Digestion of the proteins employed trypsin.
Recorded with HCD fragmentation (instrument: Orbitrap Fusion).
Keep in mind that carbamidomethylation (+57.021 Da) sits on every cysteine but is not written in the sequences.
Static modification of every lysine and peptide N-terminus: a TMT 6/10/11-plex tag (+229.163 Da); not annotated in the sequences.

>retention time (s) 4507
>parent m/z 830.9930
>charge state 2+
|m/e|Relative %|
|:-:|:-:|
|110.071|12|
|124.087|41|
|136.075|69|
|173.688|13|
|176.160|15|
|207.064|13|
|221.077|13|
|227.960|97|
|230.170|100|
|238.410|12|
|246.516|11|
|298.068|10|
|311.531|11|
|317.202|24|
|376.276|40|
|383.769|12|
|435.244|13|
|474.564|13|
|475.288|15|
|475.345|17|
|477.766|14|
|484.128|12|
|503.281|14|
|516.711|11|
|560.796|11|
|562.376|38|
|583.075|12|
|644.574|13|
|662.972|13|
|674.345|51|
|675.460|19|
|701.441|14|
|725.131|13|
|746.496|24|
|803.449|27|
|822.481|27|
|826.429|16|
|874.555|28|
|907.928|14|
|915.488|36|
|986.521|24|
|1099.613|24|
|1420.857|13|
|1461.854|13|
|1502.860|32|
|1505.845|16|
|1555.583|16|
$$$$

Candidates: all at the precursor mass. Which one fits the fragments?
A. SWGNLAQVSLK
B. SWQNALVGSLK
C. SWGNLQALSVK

Chosen: C (SWGNLQALSVK).

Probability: 99%
Explained peaks: intact tag at 230.170 | b1 at 317.202 | y1 at 376.276 | a2 at 475.288 | y2 at 475.345 | b2 at 503.281 | y3 at 562.376 | b4 at 674.345 | y4 at 675.460 | y5 at 746.496 | prec-NH3²⁺ at 822.481 | y6 at 874.555 | b6 at 915.488 | b7 at 986.521 | b8 at 1099.613